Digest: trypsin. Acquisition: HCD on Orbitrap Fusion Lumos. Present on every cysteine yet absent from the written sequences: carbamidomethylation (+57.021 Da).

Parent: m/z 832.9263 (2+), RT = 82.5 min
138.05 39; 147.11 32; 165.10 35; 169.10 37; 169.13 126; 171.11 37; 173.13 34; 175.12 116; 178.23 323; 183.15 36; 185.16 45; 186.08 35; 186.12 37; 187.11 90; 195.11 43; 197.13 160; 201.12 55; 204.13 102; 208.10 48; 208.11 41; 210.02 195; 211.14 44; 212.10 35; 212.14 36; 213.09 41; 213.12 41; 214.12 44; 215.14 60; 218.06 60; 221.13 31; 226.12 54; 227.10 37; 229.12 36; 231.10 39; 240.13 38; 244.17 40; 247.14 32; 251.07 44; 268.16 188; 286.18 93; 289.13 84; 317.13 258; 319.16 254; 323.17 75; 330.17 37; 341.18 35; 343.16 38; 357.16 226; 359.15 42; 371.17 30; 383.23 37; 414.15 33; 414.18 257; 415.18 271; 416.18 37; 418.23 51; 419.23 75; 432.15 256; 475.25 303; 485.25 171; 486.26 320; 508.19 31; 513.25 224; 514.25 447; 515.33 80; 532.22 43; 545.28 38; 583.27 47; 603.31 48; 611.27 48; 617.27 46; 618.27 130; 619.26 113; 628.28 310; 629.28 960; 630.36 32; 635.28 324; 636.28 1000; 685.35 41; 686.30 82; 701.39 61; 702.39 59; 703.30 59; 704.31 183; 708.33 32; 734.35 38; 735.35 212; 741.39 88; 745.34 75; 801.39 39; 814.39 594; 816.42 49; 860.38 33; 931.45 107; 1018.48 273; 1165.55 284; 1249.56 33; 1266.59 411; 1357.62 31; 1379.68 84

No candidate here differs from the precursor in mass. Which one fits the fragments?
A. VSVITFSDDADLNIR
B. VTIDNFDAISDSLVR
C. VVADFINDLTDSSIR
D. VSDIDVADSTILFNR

A, peptide VSVITFSDDADLNIR. Ion types: b and y; matched: 13 for A, 2 for B, 1 for C and 2 for D.

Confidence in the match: 99%
Identified fragments:
169.10  b2-H2O+
175.12  y1+
187.11  b2+
268.16  b3-H2O+
286.18  b3+
515.33  y4+
583.27  y10++
630.36  y5+
701.39  y6+
816.42  y7+
931.45  y8+
1018.48  y9+
1165.55  y10+
1249.56  y11-NH3+
1266.59  y11+
1379.68  y12+